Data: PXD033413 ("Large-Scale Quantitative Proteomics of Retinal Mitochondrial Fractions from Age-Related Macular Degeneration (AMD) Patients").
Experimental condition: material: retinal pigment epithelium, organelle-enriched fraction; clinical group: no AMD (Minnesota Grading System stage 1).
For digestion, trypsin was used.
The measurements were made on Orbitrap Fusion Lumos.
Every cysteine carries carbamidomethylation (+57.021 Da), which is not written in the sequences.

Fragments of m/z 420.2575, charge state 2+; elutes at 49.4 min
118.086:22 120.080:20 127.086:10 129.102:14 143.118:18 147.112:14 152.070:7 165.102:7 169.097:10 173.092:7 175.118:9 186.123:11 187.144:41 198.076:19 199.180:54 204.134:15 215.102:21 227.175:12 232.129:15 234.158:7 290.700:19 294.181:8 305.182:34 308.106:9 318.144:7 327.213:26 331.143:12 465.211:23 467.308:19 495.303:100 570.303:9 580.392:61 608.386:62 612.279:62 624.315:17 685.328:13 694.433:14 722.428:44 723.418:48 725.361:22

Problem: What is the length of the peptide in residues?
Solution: 8 amino acid residues.

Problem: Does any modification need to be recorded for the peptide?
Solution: No modifications to list.

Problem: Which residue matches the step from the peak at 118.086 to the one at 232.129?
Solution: The distance between the peaks is 114.043, which fits the residue mass of asparagine (N), 114.043.

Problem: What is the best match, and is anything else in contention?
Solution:
* GIRPAINV | fairly confident, 95%

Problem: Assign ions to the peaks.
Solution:
118.086 y1+
232.129 y2+
327.213 b3+
495.303 b5+
608.386 b6+
722.428 b7+
215.102 y2-NH3+
143.118 a2+
467.308 a5+
580.392 a6+
694.433 a7+

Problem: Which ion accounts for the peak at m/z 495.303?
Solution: m/z 495.303, ion b5+, the first 5 residues (GIRPA), charge 1+.

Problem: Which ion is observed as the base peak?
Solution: Peak m/z 495.303 -> b5+: the first 5 residues (GIRPA), charge 1+.

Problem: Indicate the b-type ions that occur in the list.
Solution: b3, b5, b6 and b7.

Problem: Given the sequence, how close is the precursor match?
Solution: The calculated m/z is 420.2585, so the error is -2.4 ppm.